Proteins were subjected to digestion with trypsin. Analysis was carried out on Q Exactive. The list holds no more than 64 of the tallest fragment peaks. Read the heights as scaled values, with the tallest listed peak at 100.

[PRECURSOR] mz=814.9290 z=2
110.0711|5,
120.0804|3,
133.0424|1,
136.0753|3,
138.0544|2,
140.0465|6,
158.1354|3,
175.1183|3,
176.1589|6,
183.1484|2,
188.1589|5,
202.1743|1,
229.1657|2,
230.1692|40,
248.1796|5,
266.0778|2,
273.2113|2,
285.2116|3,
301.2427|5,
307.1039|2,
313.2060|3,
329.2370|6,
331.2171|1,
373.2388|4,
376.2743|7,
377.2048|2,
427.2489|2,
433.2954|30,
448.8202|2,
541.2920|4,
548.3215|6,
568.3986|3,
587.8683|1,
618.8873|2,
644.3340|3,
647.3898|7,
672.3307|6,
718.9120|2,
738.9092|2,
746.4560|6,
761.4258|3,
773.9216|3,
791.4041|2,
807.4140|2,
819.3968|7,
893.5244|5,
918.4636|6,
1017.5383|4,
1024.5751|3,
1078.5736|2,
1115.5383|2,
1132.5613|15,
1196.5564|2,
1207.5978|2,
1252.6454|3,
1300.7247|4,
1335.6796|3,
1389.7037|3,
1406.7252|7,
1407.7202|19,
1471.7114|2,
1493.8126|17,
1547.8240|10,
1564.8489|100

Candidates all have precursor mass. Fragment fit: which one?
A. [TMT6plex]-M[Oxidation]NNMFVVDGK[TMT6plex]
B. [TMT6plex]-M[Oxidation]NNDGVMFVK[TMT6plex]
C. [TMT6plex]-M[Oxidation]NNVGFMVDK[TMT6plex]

Option A, [TMT6plex]-M[Oxidation]NNMFVVDGK[TMT6plex]. b and y ions matched: 10 for A, 4 for B and 4 for C.

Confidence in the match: almost certain, 99%
Fragment ions:
120.08 imm F
230.17 intact tag
376.27 y1
377.20 b1
427.25 b2-CH4SO
433.30 y2
541.29 b3-CH4SO
548.32 y3
647.39 y4
672.33 b4-CH4SO
746.46 y5
819.40 b5-CH4SO
893.52 y6
918.46 b6-CH4SO
1017.54 b7-CH4SO
1024.58 y7
1132.56 b8-CH4SO
1196.56 b8
1252.65 y9